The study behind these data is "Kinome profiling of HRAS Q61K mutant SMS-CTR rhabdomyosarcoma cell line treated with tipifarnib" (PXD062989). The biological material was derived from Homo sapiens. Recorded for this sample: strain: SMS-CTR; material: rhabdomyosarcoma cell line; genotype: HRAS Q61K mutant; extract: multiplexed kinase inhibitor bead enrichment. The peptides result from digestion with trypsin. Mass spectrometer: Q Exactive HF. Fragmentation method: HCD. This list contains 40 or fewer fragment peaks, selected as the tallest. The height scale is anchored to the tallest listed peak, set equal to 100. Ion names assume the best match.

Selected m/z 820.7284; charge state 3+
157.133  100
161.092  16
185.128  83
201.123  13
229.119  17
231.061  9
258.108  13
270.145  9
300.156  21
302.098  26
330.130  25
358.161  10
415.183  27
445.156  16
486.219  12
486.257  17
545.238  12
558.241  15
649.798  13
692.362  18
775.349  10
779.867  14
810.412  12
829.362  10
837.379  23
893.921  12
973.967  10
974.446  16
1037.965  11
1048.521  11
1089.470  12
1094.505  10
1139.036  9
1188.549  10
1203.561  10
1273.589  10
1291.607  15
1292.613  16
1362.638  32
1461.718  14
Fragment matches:
161.092  y2 +AA
810.412  y9
1048.521  y11 +TH
1291.607  y13 +NE
1362.638  y14 +A
1461.718  y15 +V
973.967  y19 2+
185.128  b2 +LA
300.156  b3 +D
415.183  b4 +D
1273.589  y13-H2O
157.133  a2
201.123  int. DL-CO
229.119  int. DL
231.061  int. DD
258.108  int. EQ
302.098  int. ADD
330.130  int. DDV
358.161  int. DLE
445.156  int. DDVD
486.219  int. DLEQ
1292.613  y13 13C
Ranked matches:
#1 LADDVDLEQVANETHGHVGADLAA (0.90)
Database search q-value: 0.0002
Source protein: Transitional endoplasmic reticulum ATPase (VCP, P55072)
Location: 390-413
Taxon: Homo sapiens
Measured neutral mass: 2459.163 Da